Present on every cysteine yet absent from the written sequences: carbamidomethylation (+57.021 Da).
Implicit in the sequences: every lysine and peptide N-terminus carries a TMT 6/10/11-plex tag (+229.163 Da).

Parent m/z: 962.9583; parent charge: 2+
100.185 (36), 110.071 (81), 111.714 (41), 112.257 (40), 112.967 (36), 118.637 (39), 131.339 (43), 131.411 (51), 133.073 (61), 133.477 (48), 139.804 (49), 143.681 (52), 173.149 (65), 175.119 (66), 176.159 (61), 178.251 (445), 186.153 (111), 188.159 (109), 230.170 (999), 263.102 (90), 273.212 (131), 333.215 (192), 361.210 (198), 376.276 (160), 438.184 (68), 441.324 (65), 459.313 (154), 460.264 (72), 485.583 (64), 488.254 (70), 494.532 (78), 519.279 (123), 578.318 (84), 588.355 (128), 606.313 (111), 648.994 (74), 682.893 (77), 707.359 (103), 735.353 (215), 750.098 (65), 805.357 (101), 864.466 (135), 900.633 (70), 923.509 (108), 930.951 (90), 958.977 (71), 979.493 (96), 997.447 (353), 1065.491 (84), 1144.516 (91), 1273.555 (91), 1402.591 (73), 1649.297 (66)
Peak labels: 376.276: y1+ +K; 361.210: b1+ +M; 519.279: b3+ +TG; 606.313: b4+ +S; 735.353: b5+ +E; 997.447: b7+ +FD; 1144.516: b8+ +F; 1273.555: b9+ +E; 1402.591: b10+ +E; 459.313: y2-CH4SO+; 588.355: y3-CH4SO+; 864.466: y5-CH4SO+; 979.493: y6-CH4SO+; 333.215: a1+; 578.318: a4+; 707.359: a5+; 930.951: precursor-CH4SO++; 230.170: cleaved tag
Hits:
* MTGSEFDFEEM(+15.99)K, 0.99
PTMs: oxidation on M11 | Matched intensity: 55% | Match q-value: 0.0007

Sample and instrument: Sample organism: Homo sapiens. Proteolytic enzyme: trypsin. Instrument = Q Exactive.